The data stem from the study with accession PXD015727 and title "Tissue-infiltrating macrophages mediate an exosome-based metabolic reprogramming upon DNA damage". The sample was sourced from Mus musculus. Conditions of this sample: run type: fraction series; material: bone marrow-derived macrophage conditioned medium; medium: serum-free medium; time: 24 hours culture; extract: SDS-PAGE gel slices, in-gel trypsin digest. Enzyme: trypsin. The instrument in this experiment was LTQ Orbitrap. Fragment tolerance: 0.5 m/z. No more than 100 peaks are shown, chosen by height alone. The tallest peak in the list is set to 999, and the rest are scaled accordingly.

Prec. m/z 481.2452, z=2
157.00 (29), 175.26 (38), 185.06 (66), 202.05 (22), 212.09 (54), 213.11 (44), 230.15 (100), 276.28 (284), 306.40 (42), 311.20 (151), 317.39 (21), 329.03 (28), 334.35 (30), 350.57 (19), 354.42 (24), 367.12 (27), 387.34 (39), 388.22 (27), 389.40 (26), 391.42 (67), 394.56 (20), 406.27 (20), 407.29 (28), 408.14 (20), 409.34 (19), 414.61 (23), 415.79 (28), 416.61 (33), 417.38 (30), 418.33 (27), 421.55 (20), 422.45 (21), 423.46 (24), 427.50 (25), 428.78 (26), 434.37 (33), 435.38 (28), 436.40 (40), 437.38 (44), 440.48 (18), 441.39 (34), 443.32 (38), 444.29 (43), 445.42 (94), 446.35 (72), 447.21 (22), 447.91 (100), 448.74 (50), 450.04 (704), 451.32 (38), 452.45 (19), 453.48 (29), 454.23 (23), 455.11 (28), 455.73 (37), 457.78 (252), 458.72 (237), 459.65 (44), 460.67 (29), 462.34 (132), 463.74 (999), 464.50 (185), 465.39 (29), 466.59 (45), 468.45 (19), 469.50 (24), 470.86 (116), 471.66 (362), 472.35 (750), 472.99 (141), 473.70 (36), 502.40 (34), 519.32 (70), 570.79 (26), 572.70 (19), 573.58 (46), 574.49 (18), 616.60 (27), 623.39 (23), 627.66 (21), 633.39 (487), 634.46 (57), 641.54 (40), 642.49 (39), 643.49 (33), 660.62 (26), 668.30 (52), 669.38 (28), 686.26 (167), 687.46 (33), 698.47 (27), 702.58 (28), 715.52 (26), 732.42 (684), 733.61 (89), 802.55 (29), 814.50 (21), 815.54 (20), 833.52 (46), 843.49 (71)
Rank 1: [+57.0215]-ATVNQDTR (0.80)
Fragment assignments: 175.26 is y_1, 230.15 is b_2, 276.28 is y_2, 311.20 is b_3-18, 443.32 is b_4, 472.35 is precursor-18^2, 519.32 is y_4, 633.39 is y_5, 634.46 is y_5+i, 686.26 is b_6, 732.42 is y_6, 733.61 is y_6+i, 833.52 is y_7